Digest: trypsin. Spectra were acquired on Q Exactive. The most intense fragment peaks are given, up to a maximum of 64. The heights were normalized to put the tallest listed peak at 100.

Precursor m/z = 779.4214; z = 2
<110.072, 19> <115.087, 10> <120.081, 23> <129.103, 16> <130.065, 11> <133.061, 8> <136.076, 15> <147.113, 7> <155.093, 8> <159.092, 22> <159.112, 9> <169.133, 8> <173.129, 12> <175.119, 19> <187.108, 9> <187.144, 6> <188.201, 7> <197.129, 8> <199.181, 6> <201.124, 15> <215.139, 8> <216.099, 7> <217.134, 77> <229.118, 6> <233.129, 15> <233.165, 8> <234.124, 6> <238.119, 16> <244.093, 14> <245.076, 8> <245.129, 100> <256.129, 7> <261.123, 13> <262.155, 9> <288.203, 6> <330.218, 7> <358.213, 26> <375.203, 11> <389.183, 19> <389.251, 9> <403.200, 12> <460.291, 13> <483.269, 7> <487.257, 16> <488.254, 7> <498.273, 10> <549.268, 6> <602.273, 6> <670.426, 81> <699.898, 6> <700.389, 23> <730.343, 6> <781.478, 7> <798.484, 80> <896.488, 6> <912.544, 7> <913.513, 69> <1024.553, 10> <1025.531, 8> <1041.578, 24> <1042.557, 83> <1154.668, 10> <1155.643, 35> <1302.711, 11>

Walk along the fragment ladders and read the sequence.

A neutral mass of 1556.828 Da follows from the precursor at m/z 779.4214 with charge 2+.

y ions read from the C-terminal end; the starting point is water plus a proton (19.018):
y1 175.119: +156.101 = R
y2 288.203: +113.084 = L/I
y3 389.251: +101.048 = T
y4 460.291: +71.040 = A
y6 670.426: +210.135 = a mass that would fit L/I + P
y7 798.484: +128.058 = Q
y8 913.513: +115.029 = tentatively D
y9 1042.557: +129.044 = tentatively E
y10 1155.643: +113.086 = L/I
y11 1302.711: +147.068 = F
Last y ion to whole peptide (MH+): 255.12 = residues left unassigned

b series, reading in from the N-terminus, initial value a proton (1.007):
b ion 256.129: +255.122 = residues left unassigned
b ion 403.200: +147.071 = F

Putting the steps together: [255.122 Da]FL[129.044 Da][115.029 Da]Q[210.135 Da]ATLR. This is not a full sequence. Each L may be isoleucine.

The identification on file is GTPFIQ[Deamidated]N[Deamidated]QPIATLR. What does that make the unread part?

GTP accounts for the 255.122 gap (calc. 255.122).
Q[Deamidated] accounts for the 129.044 gap (calc. 129.043).
N[Deamidated] accounts for the 115.029 gap (calc. 115.027).
PI accounts for the 210.135 gap (calc. 210.137).
Total: 1556.820 Da calculated, 1556.828 Da from the precursor.

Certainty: 95%
Other contenders: GTPFIQ[Deamidated]NQ[Deamidated]PIATLR (5%)
Assigned peaks for the leading candidate: 120.081 is Imm-F, 175.119 is y1, 187.144 is int. TL-28, 197.129 is int. TL-18, 215.139 is int. TL, 216.099 is int. N[Deamidated]Q-28, 217.134 is int. PF-28, 238.119 is b3-18, 244.093 is int. N[Deamidated]Q, 245.076 is int. Q[Deamidated]N[Deamidated], 245.129 is int. PF, 256.129 is b3, 288.203 is y2, 358.213 is int. PFI, 375.203 is a4, 389.251 is y3, 403.200 is b4, 460.291 is y4, 487.257 is int. PFIQ[Deamidated], 498.273 is b5-18, 670.426 is y6, 700.389 is y12^2, 730.343 is int. PFIQ[Deamidated]N[Deamidated]Q, 798.484 is y7, 896.488 is y8-17, 913.513 is y8, 1024.553 is y9-18, 1025.531 is y9-17, 1042.557 is y9, 1155.643 is y10, 1302.711 is y11